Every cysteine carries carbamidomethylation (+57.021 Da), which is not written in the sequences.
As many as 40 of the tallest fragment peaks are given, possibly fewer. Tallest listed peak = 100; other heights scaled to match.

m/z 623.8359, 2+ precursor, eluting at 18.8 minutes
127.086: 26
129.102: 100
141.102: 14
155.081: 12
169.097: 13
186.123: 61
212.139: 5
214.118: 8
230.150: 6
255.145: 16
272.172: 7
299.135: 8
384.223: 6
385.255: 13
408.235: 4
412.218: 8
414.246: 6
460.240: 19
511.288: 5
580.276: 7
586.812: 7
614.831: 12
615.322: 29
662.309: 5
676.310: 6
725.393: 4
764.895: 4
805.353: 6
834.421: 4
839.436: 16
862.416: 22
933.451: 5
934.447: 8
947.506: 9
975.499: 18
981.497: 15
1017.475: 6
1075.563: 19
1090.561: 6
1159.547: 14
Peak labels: 272.172 y2 +PR; 385.255 y3 +L; 725.393 y7; 839.436 y9 +GG; 155.081 b2 +GP; 408.235 b4 +PR; 862.416 b10; 975.499 b11 +L; 255.145 y2-NH3; 1075.563 y11-NH3; 586.812 y12-NH3++; 127.086 a2; 834.421 a10; 947.506 a11; 614.831 precursor-H2O++; 615.322 precursor-NH3++
Hits:
1. GPPRGGPGGELPR, probability 90%
Mods: none; Chemical formula: C53H87N19O16; Precursor mass error: -0.5 ppm; Share of listed intensity explained: 39%; Cleavages seen: 5 of 12; Source protein: Eukaryotic translation initiation factor 4 gamma 1 (EIF4G1, Q04637); Residues: 682-694

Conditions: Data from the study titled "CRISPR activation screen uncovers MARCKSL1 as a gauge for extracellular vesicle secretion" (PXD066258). The sample was prepared from Homo sapiens. Peptides were generated by digestion with trypsin. Fragmentation: HCD.